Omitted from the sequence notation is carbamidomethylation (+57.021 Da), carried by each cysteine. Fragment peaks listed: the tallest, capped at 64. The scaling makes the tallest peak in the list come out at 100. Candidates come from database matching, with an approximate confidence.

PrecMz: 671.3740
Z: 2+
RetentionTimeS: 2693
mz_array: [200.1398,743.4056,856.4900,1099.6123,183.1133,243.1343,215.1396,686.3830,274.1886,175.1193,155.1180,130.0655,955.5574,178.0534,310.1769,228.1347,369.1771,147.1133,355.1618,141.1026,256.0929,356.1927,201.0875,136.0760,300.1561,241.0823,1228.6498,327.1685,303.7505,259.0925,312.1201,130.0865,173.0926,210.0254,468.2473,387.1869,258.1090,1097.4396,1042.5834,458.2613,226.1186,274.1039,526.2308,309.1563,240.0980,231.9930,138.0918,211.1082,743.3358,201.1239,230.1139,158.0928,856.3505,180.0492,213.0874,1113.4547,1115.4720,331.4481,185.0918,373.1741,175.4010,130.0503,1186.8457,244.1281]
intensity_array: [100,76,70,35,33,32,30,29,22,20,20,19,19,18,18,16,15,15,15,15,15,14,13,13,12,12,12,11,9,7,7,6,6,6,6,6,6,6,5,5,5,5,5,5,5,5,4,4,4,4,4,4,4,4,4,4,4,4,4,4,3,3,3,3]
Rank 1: IEGSVLGPSVEVR [99%]
Mods: none; Error: +2.6 ppm; Species: Equus caballus; Stretches of unproven order: P8-E11
Labelled peaks: 158.0928 (y1-17), 175.1193 (y1), 185.0918 (int PS), 215.1396 (a2), 226.1186 (int GSV-18), 243.1343 (b2), 244.1281 (int GSV), 256.0929 (int EGS-18), 274.1039 (int EGS), 274.1886 (y2), 300.1561 (b3), 369.1771 (b4-18), 373.1741 (int EGSV), 387.1869 (b4), 468.2473 (b5-18), 686.3830 (y6), 743.4056 (y7), 856.4900 (y8), 955.5574 (y9), 1042.5834 (y10), 1099.6123 (y11), 1228.6498 (y12)

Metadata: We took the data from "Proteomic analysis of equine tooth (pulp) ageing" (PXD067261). Sample organism: Equus caballus. Sample details: material: dental pulp of cheek tooth; extract: guanidine hydrochloride extract. Proteins were digested with trypsin. Data were collected on Q Exactive HF.